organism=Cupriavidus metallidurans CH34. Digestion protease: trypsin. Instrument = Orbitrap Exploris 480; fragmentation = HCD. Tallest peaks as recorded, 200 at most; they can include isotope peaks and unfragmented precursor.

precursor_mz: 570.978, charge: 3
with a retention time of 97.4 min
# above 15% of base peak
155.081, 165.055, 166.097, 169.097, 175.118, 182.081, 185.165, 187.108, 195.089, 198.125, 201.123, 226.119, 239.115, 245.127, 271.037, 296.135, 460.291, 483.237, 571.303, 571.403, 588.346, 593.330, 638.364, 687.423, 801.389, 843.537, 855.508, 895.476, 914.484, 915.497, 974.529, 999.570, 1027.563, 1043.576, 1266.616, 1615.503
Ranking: {"APFNPEISPAVQATLR": "90%"}
Mods: none
Molecular formula: C77H123N21O23
Monoisotopic mass: 1709.9101 Da
Taxon: Cupriavidus metallidurans
Observed mass: 1709.912 Da
Order taken from the database: A1-P2, F3-S8, P9-A10, A13-L15
Ions assigned:
169.10 → b2
175.12 → y1
460.29 → y4
588.35 → y5
687.42 → y6
855.51 → y8